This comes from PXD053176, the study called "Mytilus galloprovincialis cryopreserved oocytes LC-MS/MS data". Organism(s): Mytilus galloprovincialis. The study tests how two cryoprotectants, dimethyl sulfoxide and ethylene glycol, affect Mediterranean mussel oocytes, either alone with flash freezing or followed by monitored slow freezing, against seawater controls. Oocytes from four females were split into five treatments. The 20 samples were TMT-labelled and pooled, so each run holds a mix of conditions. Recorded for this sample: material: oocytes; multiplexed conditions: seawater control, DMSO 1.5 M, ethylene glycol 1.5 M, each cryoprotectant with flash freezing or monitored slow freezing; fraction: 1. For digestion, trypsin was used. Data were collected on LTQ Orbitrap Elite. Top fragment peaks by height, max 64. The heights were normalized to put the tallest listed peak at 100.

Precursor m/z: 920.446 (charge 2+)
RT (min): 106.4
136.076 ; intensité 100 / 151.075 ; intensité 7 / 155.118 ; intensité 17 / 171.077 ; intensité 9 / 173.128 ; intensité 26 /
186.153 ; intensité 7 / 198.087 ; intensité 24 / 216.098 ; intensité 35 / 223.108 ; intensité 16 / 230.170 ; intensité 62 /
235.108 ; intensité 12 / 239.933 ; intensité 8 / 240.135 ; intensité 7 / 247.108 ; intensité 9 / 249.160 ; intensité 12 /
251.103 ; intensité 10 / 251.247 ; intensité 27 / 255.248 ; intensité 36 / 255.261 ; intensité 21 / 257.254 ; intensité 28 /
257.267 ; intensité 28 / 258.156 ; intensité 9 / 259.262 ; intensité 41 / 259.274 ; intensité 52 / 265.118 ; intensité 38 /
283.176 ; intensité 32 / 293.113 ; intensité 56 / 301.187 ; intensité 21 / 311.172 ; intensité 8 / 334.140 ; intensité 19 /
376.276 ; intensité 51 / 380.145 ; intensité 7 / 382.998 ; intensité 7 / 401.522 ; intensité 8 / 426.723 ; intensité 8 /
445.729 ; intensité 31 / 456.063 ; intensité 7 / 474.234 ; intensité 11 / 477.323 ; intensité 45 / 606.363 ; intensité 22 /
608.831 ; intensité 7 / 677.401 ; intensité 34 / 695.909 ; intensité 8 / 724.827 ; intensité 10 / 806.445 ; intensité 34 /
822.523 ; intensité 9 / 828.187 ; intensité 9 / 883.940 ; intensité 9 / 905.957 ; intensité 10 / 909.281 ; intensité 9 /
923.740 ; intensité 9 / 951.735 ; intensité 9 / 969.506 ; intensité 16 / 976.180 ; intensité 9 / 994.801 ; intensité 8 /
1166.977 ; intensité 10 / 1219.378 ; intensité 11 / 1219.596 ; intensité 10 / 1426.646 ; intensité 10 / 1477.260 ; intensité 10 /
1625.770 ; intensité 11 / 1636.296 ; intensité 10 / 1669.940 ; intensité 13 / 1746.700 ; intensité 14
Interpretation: AGSIYEYSYEAETK[TMT6plex] (confidence 99%)
Modified residues: a TMT 6/10/11-plex tag on K14
Formula: C80[13C]4H123N16[15N]O29
Calculated monoisotopic mass: 1838.8777 Da
Intensity explained: 36%
Bond coverage: 8 of 13
From protein: Uncharacterized protein (MGAL_10B051471, A0A8B6DJJ5)
Protein positions: 43-56
Species: Mytilus galloprovincialis
Peak assignments:
136.076 ; intensité 100 "Y immonium" / 151.075 ; intensité 7 "none" / 155.118 ; intensité 17 "none" / 171.077 ; intensité 9 "none" / 173.128 ; intensité 26 "none" /
186.153 ; intensité 7 "none" / 198.087 ; intensité 24 "b3-H2O" / 216.098 ; intensité 35 "b3" / 223.108 ; intensité 16 "none" / 230.170 ; intensité 62 "tag ion" /
235.108 ; intensité 12 "none" / 239.933 ; intensité 8 "none" / 240.135 ; intensité 7 "none" / 247.108 ; intensité 9 "none" / 249.160 ; intensité 12 "none" /
251.103 ; intensité 10 "none" / 251.247 ; intensité 27 "none" / 255.248 ; intensité 36 "none" / 255.261 ; intensité 21 "none" / 257.254 ; intensité 28 "none" /
257.267 ; intensité 28 "none" / 258.156 ; intensité 9 "none" / 259.262 ; intensité 41 "none" / 259.274 ; intensité 52 "none" / 265.118 ; intensité 38 "none" /
283.176 ; intensité 32 "none" / 293.113 ; intensité 56 "none" / 301.187 ; intensité 21 "none" / 311.172 ; intensité 8 "b4-H2O" / 334.140 ; intensité 19 "none" /
376.276 ; intensité 51 "y1" / 380.145 ; intensité 7 "int EYS" / 382.998 ; intensité 7 "none" / 401.522 ; intensité 8 "none" / 426.723 ; intensité 8 "none" /
445.729 ; intensité 31 "none" / 456.063 ; intensité 7 "none" / 474.234 ; intensité 11 "b5-H2O" / 477.323 ; intensité 45 "y2" / 606.363 ; intensité 22 "y3" /
608.831 ; intensité 7 "none" / 677.401 ; intensité 34 "y4" / 695.909 ; intensité 8 "none" / 724.827 ; intensité 10 "none" / 806.445 ; intensité 34 "y5" /
822.523 ; intensité 9 "none" / 828.187 ; intensité 9 "none" / 883.940 ; intensité 9 "none" / 905.957 ; intensité 10 "none" / 909.281 ; intensité 9 "none" /
923.740 ; intensité 9 "none" / 951.735 ; intensité 9 "none" / 969.506 ; intensité 16 "y6" / 976.180 ; intensité 9 "none" / 994.801 ; intensité 8 "none" /
1166.977 ; intensité 10 "none" / 1219.378 ; intensité 11 "none" / 1219.596 ; intensité 10 "y8" / 1426.646 ; intensité 10 "none" / 1477.260 ; intensité 10 "none" /
1625.770 ; intensité 11 "none" / 1636.296 ; intensité 10 "none" / 1669.940 ; intensité 13 "none" / 1746.700 ; intensité 14 "none"